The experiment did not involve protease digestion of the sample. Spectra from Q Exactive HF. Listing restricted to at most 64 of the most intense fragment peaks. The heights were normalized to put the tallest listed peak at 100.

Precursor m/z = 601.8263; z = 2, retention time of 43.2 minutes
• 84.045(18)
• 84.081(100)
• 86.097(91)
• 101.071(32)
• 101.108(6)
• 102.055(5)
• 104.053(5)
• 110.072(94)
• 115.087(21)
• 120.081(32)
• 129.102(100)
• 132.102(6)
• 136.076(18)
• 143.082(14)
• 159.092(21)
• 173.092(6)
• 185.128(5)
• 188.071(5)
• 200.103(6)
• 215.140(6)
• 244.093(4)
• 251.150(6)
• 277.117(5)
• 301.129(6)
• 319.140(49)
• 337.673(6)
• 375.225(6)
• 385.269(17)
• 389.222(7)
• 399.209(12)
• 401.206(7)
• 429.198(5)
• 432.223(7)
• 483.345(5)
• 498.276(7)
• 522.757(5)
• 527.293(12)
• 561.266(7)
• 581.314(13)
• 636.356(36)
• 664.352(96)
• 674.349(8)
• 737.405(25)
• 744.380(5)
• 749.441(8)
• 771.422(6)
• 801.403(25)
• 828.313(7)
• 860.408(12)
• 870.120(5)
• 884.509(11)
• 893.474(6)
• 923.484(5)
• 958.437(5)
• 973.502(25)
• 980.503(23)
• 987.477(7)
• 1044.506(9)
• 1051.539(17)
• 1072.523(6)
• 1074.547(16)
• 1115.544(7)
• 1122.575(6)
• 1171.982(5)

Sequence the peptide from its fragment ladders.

Precursor: m/z 601.8263; charge: 2+; neutral mass: 1201.638 Da.

y ladder, starting at 19.018 for water plus a proton, read from the C-terminus:
y2 319.140: +300.122 = a mass that would fit H + Y, or N + W
y3 432.223: +113.083 = L/I
y4 561.266: +129.043 = E
y5 674.349: +113.083 = L/I
y7 860.408: +186.059 = a mass that would fit A + D, or E + G
y8 973.502: +113.094 = L/I
y9 1074.547: +101.045 = T
What remains between the final y ion and the whole peptide (MH+)? 128.10 = K

b ladder, read from the N-terminal end, beginning with a proton (1.007):
b(n) 771.422: +770.415 = residues not identified by this step
b(n) 884.509: +113.087 = L/I
Mass difference, last b ion to MH+ minus H2O: 300.13 = a mass that would fit H + Y, or N + W

So far the sequence reads KTL[186.059]LEL[300.122], with masses in place of the unread parts. L stands for leucine or isoleucine, which have the same mass.

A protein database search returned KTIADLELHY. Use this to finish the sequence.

- AD: calculated 186.064, observed 186.059
- HY: calculated 300.122, observed 300.122
Calculated mass 1201.634 Da; observed 1201.638 Da.

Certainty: 99%
What each peak is: Imm-E-H2O 84.045 | Imm-K-NH3 84.081 | Imm-L/I 86.097 | a1 101.108 | Imm-E 102.055 | Imm-H 110.072 | Imm-Y 136.076 | y2-H2O 301.129 | y2 319.140 | internal-ADLE 429.198 | y3 432.223 | y4 561.266 | y5 674.349 | b7 771.422 | y7 860.408 | b8 884.509 | y8 973.502 | y9 1074.547